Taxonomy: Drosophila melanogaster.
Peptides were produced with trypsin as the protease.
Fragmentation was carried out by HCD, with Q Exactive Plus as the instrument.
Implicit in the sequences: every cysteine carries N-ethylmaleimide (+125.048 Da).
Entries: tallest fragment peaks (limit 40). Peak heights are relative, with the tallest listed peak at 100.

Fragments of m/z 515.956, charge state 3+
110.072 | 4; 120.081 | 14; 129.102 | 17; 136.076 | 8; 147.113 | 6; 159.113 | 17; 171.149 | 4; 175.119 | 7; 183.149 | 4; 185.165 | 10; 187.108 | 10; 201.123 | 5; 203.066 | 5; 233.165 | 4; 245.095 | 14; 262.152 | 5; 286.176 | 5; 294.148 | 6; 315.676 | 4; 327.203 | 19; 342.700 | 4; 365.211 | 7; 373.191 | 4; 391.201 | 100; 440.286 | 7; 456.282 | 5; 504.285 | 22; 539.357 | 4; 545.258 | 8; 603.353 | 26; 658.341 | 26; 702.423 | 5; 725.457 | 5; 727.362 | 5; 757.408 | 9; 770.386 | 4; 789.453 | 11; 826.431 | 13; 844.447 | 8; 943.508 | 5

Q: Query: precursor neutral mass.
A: 1544.846 Da; that is (m/z − 1.00728) times 3.

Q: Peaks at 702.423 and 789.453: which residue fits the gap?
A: Gap: 87.030 | Match: serine (S) | Residue mass: 87.032

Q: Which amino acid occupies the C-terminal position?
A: The residue is lysine (K).

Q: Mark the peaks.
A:
* 147.11 = y1 +K
* 294.15 = y2 +M(ox)
* 391.20 = y3 +P
* 504.29 = y4 +I
* 603.35 = y5 +V
* 702.42 = y6 +V
* 789.45 = y7 +S
* 203.07 = b2 +SD
* 545.26 = b5 +VKD
* 658.34 = b6 +L
* 757.41 = b7 +V
* 844.45 = b8 +S
* 943.51 = b9 +V
* 129.10 = y1-H2O
* 327.20 = y3-CH4SO
* 373.19 = y3-H2O
* 440.29 = y4-CH4SO
* 539.36 = y5-CH4SO
* 725.46 = y7-CH4SO
* 826.43 = b8-H2O
* 159.11 = int VS-CO
* 187.11 = int VS
* 245.10 = int PM(ox)
* 286.18 = int VSV
* 456.28 = int VKDL

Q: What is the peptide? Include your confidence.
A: {"SDVKDLVSVVIPM(ox)K": "firm"}

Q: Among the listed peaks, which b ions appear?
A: b2, b5, b6, b7, b8 and b9.

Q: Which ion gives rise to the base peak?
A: m/z 391.201: y3, the last 3 residues (PMK), charge 1+.

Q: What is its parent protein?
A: GH16847p (Tbc1d8-9, Q9VP46), residues 328 to 341.